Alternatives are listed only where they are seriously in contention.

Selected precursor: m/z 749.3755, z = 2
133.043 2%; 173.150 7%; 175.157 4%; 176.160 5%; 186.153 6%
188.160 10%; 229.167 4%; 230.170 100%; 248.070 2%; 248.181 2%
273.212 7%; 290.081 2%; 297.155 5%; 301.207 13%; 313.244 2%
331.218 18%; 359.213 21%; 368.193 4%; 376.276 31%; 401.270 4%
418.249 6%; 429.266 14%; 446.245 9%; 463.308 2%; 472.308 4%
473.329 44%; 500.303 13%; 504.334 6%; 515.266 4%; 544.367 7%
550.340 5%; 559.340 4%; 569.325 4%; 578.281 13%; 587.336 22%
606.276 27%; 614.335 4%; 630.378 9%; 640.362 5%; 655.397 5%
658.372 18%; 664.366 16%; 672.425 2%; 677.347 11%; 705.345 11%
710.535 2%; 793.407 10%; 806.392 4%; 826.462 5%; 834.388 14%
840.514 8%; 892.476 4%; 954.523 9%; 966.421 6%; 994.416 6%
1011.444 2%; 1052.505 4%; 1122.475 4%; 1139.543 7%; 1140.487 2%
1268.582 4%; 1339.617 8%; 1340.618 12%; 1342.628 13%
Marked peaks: 376.276 y1 | 504.334 y2 | 664.366 y3 | 793.407 y4 | 892.476 y5 | 1052.505 y6 | 1139.543 y7 | 359.213 b1 | 446.245 b2 | 606.276 b3 | 705.345 b4 | 834.388 b5 | 994.416 b6 | 1122.475 b7 | 331.218 a1 | 418.249 a2 | 578.281 a3 | 677.347 a4 | 806.392 a5 | 966.421 a6 | 133.043 imm(C(cam)) | 230.170 cleaved tag
Top candidate: (+229.16)-ESC(+57.02)VEC(+57.02)QK(+229.16)
Match probability: 0.99
Calculated monoisotopic mass: 1496.7369 Da
Precursor mass error: -0.3 ppm
Intensity explained: 52%
Organism: Mus musculus
Residues whose order the peaks leave open: none
Likely interfering peptide: (+229.16)-AQASAPAQAPK(+229.16) (2+, m/z 749.44): 429.266 b2 | 473.329 y2 | 500.303 b3 | 544.367 y3 | 587.336 b4 | 658.372 b5 | 672.425 y4 | 826.462 b7 | 840.514 y6 | 954.523 b8

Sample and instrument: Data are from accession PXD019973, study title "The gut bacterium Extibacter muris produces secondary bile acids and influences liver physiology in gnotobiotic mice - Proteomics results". Biological source: Mus musculus. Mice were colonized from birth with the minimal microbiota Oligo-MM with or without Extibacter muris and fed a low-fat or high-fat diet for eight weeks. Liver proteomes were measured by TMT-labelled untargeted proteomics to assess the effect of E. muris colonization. Recorded for this sample: material: liver. Cleavage enzyme: trypsin. Which instrument? Q Exactive HF.